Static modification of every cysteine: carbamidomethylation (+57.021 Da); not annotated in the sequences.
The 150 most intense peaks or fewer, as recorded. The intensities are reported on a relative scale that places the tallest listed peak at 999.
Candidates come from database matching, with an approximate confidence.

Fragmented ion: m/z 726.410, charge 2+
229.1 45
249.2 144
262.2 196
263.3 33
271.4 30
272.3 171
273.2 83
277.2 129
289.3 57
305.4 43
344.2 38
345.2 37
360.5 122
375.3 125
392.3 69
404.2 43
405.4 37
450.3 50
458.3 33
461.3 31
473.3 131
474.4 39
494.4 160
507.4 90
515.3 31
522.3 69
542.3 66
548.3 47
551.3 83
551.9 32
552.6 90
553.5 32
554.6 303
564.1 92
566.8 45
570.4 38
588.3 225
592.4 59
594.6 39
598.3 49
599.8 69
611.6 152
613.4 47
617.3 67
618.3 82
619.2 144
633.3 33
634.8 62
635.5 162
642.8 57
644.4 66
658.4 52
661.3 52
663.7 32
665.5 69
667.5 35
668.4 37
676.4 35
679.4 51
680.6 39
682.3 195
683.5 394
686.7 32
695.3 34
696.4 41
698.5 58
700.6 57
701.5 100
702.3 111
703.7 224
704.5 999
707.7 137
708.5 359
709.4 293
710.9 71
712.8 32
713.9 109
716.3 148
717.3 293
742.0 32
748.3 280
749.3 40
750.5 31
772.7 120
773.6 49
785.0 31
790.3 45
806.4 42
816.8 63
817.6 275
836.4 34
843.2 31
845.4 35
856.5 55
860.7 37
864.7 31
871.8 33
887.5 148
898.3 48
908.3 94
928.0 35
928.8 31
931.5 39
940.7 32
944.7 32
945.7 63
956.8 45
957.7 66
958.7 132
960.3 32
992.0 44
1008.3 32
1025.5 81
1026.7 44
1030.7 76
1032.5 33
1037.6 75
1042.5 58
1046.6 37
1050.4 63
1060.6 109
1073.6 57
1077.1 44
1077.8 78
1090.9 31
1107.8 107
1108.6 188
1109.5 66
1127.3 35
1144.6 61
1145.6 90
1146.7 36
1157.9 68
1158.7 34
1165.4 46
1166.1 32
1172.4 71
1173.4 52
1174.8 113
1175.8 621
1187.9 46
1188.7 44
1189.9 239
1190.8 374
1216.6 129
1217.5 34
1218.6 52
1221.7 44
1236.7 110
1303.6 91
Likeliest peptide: YIDDQIPILIDK[+6.0201] - high, 99%
PTMs: a heavy SILAC label on K12
Molecular formula: C61[13C]6H108N14O21
Calculated monoisotopic mass: 1450.8015 Da
Backbone bonds with an ion: 6 of 11
Protein: GPI ethanolamine phosphate transferase 1 (MCD4, P36051)
Position in protein: 243-254
Taxon: Saccharomyces cerevisiae
Measured neutral mass: 1450.805 Da
Order not shown by the fragments: Y1-I2, P7-I8, L9-K12
Matched peaks:
704.5 y6
1175.8 y10
748.3 b6
817.6 y7
635.5 b5
494.4 y4
249.2 a2
958.7 b8
473.3 y8 2+
277.2 b2
1060.6 y9
507.4 b4
618.3 b5-NH3
392.3 b3
617.3 b5-H2O
945.7 y8
749.3 b6 isotope

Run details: This sample is of Saccharomyces cerevisiae origin. The study seeks yeast proteins whose older copies are preferentially retained by mother cells at division, which may contribute to replicative aging. Virgin G1 cells were grown through one synchronized cycle while newly synthesized proteins were labelled with stable-isotope amino acids; mother and daughter cells were then separated and their proteomes analysed in three datasets, each fractionated. The sample: run type: fraction series; material: daughter cells; time: one synchronized cell cycle from virgin G1 cells; fraction: 1. Digestion was done with trypsin. The mass spectrometer was LTQ Orbitrap. Fragment m/z values are accurate only to about 0.5.